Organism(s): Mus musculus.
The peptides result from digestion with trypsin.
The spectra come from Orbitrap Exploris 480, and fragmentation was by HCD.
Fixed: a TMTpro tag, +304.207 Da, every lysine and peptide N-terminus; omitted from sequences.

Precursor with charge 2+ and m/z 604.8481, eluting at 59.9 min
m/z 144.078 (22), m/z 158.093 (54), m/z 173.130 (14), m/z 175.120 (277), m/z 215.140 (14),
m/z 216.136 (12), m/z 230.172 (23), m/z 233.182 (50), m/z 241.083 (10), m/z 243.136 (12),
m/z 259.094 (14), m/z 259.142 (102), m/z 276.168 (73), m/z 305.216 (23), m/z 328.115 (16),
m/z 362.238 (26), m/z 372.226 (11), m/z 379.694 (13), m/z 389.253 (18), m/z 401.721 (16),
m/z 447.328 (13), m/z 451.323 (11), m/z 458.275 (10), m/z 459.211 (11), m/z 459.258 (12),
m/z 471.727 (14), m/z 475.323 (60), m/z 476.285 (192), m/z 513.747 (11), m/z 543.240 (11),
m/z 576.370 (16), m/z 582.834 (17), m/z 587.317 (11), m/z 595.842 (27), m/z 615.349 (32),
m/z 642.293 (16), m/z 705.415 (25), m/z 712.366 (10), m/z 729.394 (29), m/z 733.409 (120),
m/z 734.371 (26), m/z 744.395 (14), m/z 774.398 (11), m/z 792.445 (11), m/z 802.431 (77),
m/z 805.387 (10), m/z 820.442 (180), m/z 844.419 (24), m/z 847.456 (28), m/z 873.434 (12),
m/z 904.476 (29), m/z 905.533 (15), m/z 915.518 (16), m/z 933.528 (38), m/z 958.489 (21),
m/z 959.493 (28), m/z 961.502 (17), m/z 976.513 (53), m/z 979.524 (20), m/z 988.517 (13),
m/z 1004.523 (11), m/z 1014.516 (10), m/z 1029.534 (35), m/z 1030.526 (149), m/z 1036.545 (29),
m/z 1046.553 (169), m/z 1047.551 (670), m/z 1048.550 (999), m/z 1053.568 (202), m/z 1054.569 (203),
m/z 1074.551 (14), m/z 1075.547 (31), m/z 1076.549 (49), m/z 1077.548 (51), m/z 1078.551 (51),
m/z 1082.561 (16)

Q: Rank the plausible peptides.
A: GLEESITR
ID confidence: almost certain

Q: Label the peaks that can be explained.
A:
| m/z | ion |
|---|---|
| 175.120 | y1 |
| 276.168 | y2 |
| 389.253 | y3 |
| 476.285 | y4 |
| 734.371 | y6 |
| 847.456 | y7 |
| 362.238 | b1 |
| 475.323 | b2 |
| 733.409 | b4 |
| 820.442 | b5 |
| 933.528 | b6 |
| 158.093 | y1-NH3 |
| 259.142 | y2-NH3 |
| 372.226 | y3-NH3 |
| 458.275 | y4-H2O |
| 459.258 | y4-NH3 |
| 587.317 | y5-H2O |
| 802.431 | b5-H2O |
| 915.518 | b6-H2O |
| 447.328 | a2 |
| 576.370 | a3 |
| 705.415 | a4 |
| 792.445 | a5 |
| 905.533 | a6 |
| 595.842 | p-H2O++ |
| 459.211 | internal-LEES |
| 305.216 | cleaved tag |

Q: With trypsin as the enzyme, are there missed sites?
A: Count: 0.

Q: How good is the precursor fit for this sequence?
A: Taking 604.8439 as the calculated m/z, the error equals +6.9 ppm.

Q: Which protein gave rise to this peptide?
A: Paralemmin-1 (Palm, Q9Z0P4), residues 83 to 90.